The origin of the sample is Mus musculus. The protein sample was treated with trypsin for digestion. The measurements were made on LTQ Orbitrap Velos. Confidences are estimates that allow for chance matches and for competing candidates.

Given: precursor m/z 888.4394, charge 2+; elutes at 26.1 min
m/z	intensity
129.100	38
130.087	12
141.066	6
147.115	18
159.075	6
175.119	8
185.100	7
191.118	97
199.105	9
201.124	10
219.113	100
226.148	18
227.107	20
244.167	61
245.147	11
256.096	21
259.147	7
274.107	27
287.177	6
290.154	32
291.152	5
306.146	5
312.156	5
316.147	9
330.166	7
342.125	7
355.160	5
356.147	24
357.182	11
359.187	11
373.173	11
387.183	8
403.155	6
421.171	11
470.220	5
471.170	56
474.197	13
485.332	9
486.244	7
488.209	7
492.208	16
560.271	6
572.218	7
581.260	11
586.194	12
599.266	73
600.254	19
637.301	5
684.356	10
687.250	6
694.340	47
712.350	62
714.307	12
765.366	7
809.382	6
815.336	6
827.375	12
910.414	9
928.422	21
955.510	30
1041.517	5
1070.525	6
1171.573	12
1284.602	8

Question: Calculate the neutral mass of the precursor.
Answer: The neutral mass is 1774.864 Da, from (m/z − 1.00728) × 2.

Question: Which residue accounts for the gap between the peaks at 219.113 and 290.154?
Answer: It works out to 71.041, which fits alanine (A) (residue mass 71.037).

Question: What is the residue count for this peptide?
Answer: The peptide has 16 residues.

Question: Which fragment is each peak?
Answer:
147.115	y1 +K
244.167	y2 +P
955.510	y8
1070.525	y9 +D
1171.573	y10 +T
219.113	b2 +AF
290.154	b3 +A
492.208	b5 +SD
130.087	y1-NH3
474.197	b5-H2O
191.118	a2
306.146	internal FAS
312.156	internal DIT-H2O
330.166	internal DIT
355.160	internal EDK-H2O
356.147	internal PEE
373.173	internal EDK
421.171	internal FASD
471.170	internal DPEE
599.266	internal PEEDK
712.350	internal PEEDKI

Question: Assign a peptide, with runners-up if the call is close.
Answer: AFASDITDPEEDKIPK (prob. 99%)

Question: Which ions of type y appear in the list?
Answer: y1, y2, y8, y9 and y10.

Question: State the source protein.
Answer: S-arrestin (Sag, P20443), residues 152 to 167.

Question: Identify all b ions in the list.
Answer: b2, b3 and b5.